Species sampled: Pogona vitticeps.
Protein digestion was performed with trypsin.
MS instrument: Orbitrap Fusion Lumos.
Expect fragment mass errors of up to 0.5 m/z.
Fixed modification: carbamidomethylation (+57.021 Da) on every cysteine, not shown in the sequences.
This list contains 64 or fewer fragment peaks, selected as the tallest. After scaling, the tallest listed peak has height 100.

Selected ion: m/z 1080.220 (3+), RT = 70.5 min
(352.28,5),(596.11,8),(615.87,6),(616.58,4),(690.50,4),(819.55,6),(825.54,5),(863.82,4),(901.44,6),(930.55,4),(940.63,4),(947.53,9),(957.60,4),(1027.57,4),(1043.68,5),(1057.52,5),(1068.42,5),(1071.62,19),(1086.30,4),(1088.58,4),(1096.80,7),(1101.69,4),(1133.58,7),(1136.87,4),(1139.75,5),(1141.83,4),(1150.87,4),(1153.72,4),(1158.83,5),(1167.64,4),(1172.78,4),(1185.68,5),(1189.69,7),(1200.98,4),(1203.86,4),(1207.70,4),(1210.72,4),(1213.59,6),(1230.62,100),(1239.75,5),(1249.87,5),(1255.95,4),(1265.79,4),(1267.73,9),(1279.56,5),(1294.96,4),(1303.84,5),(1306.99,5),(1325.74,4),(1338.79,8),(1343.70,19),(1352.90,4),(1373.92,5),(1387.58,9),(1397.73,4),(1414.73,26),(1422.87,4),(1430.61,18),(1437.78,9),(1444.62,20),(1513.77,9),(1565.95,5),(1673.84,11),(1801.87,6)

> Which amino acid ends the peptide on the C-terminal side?
R, arginine.

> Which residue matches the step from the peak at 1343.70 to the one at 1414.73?
Peak-to-peak difference 71.03; matches alanine (A), residue mass 71.04.

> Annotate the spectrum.
y9 2+ (615.87), y5 (690.50), y6 (819.55), y7 (947.53), b11 (1071.62), y8 (1133.58), y9-NH3 (1213.59), y9 (1230.62), b13 (1267.73), y10-H2O (1325.74), b14 (1338.79), y10 (1343.70), b26-H2O 2+ or b26-NH3 2+ (1387.58), y11-NH3 (1397.73), y11 (1414.73), b15 (1437.78), y12 (1513.77), b16 (1565.95), y13 (1673.84), y14 (1801.87)

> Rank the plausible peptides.
1) MKEAVEGGVGLPVAVQCVALPWQEELCLR, probability 99%

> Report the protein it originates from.
Vitamin D3 hydroxylase-associated protein-like (LOC110086550, A0ABM5G7Q6), residues 543 to 571.